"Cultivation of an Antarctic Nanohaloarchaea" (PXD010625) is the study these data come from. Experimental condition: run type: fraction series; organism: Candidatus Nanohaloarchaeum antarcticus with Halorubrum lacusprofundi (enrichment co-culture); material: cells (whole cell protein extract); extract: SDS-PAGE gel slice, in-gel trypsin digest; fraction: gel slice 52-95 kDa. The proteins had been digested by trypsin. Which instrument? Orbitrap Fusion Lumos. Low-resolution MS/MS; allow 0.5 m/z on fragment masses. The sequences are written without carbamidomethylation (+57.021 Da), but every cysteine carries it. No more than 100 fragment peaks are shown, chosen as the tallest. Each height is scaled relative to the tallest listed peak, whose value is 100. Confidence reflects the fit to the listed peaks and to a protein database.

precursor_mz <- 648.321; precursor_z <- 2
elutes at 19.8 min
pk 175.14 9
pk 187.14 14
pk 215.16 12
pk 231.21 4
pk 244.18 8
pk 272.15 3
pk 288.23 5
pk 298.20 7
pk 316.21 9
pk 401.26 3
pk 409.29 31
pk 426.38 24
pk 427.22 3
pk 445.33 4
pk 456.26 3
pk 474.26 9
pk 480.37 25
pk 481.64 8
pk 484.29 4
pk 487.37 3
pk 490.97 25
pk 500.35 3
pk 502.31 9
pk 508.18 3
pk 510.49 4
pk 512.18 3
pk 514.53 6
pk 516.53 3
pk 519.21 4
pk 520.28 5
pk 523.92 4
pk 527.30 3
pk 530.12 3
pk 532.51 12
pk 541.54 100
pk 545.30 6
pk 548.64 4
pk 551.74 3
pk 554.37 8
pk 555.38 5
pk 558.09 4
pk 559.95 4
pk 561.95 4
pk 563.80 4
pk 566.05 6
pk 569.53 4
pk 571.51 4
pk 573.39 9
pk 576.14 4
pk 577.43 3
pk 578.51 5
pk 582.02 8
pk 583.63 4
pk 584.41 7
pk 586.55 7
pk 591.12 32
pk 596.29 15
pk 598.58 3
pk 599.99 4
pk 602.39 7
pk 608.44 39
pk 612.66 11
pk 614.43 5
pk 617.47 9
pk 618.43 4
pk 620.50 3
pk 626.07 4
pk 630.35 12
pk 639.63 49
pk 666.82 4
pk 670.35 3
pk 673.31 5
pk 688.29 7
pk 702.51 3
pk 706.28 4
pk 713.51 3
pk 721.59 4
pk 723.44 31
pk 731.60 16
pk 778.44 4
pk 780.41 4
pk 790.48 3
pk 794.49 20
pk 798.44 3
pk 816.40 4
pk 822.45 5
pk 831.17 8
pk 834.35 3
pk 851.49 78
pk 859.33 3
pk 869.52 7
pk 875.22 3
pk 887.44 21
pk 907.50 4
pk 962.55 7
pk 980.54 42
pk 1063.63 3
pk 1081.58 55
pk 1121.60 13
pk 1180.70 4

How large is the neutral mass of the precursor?
1294.627 Da, i.e. (m/z − 1.00728) × 2.

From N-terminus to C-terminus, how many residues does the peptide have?
A total of 12 residues.

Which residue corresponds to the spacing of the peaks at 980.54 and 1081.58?
Measured gap 101.04 versus residue mass 101.05: a match to threonine (T).

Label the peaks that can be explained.
541.54 = y10++; 851.49 = y8; 1081.58 = y10; 639.63 = p-H2O++; 980.54 = y9; 608.44 = y5; 591.12 = y11++; 409.29 = y3; 723.44 = y6; 480.37 = y4; 490.97 = y9++; 426.38 = y8++; 887.44 = b9; 794.49 = y7; 187.14 = a2; 1121.60 = b11; 532.51 = y10-H2O++; 215.16 = b2; 316.21 = b3; 573.39 = b6; 474.26 = a5; 502.31 = b5; 175.14 = y1; 298.20 = b3-H2O; 962.55 = y9-H2O; 869.52 = b9-H2O; 688.29 = b7; 545.30 = a6; 288.23 = a3; 484.29 = b5-H2O; 1180.70 = y11; 445.33 = b4; 816.40 = b8; 1063.63 = y10-H2O; 798.44 = b8-H2O; 670.35 = b7-H2O

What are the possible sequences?
DVTEGADKAPHR (confidence 99%)

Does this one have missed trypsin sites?
1 in total, after K8.

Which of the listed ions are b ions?
b2, b3, b4, b5, b6, b7, b8, b9 and b11.

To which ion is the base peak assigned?
The peak at m/z 541.54 is the ion y10++, which here means the last 10 residues (TEGADKAPHR), charge 2+.